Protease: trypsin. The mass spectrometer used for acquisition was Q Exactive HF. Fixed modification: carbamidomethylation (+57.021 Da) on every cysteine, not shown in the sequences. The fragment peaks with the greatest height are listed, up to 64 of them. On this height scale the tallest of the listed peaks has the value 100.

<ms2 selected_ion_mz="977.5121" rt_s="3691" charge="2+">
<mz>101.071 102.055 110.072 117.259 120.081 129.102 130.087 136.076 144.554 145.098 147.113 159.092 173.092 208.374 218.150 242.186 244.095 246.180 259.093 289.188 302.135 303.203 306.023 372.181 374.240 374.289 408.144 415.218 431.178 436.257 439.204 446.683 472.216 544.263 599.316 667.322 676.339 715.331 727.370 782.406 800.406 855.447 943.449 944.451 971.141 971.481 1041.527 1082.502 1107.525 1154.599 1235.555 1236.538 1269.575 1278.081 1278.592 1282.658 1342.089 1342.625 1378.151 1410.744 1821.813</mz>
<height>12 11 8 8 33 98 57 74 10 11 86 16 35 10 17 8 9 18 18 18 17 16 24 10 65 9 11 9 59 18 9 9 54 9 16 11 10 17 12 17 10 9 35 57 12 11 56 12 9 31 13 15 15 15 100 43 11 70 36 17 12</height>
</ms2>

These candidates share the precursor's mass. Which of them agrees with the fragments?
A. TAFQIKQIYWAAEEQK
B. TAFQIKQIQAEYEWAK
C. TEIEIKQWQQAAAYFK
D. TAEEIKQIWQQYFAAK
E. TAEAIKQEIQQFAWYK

(D)
Series b and y, matched ions: 2 for A, 3 for B, 2 for C, 16 for D and 3 for E.

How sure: near certain, 99%
Matched peaks: {"immonium Q": 101.071, "immonium E": 102.055, "immonium F": 120.081, "y1-H2O": 129.102, "y1-NH3": 130.087, "immonium Y": 136.076, "a2": 145.098, "y1": 147.113, "immonium W": 159.092, "b2": 173.092, "y2": 218.150, "int(IK)": 242.186, "int(EE)": 259.093, "y3": 289.188, "b3": 302.135, "b4": 431.178, "y4": 436.257, "b5": 544.263, "y5": 599.316, "y6": 727.370, "b7-H2O": 782.406, "b7": 800.406, "y7": 855.447, "y8": 1041.527, "y9": 1154.599, "y10": 1282.658, "y11": 1410.744}